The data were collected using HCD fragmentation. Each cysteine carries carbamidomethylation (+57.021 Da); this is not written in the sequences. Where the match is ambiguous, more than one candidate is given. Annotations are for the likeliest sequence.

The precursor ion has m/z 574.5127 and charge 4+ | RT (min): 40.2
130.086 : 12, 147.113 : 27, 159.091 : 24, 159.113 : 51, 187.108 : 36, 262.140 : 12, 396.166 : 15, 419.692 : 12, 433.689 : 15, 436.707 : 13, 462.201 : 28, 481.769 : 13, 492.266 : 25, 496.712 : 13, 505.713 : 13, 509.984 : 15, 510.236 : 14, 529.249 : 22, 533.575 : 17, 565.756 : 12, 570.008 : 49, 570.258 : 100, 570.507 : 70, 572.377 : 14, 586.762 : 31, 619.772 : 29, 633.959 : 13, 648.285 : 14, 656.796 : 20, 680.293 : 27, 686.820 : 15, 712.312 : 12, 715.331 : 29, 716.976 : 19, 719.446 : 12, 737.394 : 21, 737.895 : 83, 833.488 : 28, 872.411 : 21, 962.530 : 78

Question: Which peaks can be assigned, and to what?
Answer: 147.11 y1 +K, 262.14 y2 +D, 872.41 y8, 436.71 y8++, 529.25 y10++ +GQ, 586.76 y11++ +D, 686.82 y13++ +SL, 715.33 y14++ +G, 633.96 y17+++ +FHW, 509.98 y18++++ +H, 396.17 b3 +[Gln->pyro-Glu]-QFH, 680.29 b5 +FH, 433.69 b6++ +W, 462.20 b7++ +G, 505.71 b8++ +S, 619.77 b10++ +LD, 648.29 b11++ +G, 712.31 b12++ +Q, 716.98 b19+++, 130.09 y1-NH3, 496.71 b8-H2O++, 570.01 precursor-H2O++++, 570.26 precursor-NH3++++, 159.09 immonium W, 510.24 y18++++ isotope, 570.51 precursor-NH3++++ isotope

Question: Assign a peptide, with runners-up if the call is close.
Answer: [Gln->pyro-Glu]-QFHFHWGSLDGQGSEHTVDK - firm